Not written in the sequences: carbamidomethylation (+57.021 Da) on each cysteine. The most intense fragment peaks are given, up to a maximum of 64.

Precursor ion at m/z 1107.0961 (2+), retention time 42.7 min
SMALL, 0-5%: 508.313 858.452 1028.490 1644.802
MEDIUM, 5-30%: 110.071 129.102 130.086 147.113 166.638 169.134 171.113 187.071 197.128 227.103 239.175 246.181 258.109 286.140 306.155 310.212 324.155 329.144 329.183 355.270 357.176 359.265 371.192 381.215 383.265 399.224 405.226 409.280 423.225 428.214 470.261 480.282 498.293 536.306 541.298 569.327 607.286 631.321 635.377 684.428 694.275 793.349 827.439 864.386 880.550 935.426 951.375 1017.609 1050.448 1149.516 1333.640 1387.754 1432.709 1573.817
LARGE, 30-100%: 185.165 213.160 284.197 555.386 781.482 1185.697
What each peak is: y1 +K 147.113 | y2 +V 246.181 | y3 +L 359.265 | y5 +PV 555.386 | y6 +E 684.428 | y7 +P 781.482 | y8 +V 880.550 | y9 +H 1017.609 | y11 +PA 1185.697 | y13 +SD 1387.754 | y15 +GE 1573.817 | y17^2 +AA 858.452 | b2 +VL 213.160 | b3 +A 284.197 | b4 +V 383.265 | b5 +N[Deamidated] 498.293 | b6 +A 569.327 | b11 1028.490 | b14 +PAH 1333.640 | b15 +V 1432.709 | y1-18 129.102 | y1-17 130.086 | b5-18 480.282 | a2 185.165 | a4 355.270 | int(VP-28) 169.134 | int(AV) 171.113 | int(N[Deamidated]A) 187.071 | int(VP) 197.128 | int(PE) 227.103 | int(N[Deamidated]AA) 258.109 | int(AVN[Deamidated]) 286.140 | int(PAH) 306.155 | int(PVL) 310.212 | int(PEP) 324.155 | int(AAGE) 329.144 | int(AVN[Deamidated]A) 357.176 | int(LAVN[Deamidated]) 399.224 | int(PAHV) 405.226 | int(PVLV) 409.280 | int(VPEP) 423.225 | int(PEPVL) 536.306 | int(PAHVPE) 631.321 | int(PEPVLV) 635.377 | immonium H 110.071
Proposed peptides:
1. VLAVN[Deamidated]AAGESDPAHVPEPVLVK [99%]
Mods: deamidation on N5 | Formula: C99H161N25O32 | Explained intensity: 81% | Bond coverage: 16 of 21 | Protein match: Titin (TTN, Q8WZ42) | Protein positions: 18116-18137 | Measured neutral mass: 2212.178 Da | Stretches of unproven order: V1-L2, G8-E9, S10-D11, P12-A13, P18-V19

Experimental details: Species of origin: Homo sapiens. Recorded for this sample: clinical group: histologically normal; time: adult; material: heart; extract: basic reversed-phase peptide fractionation; method: basic reversed-phase fractionation, LTQ Orbitrap Velos; fraction: 06. Enzymatic digestion was performed using trypsin. Precursors were fragmented using HCD.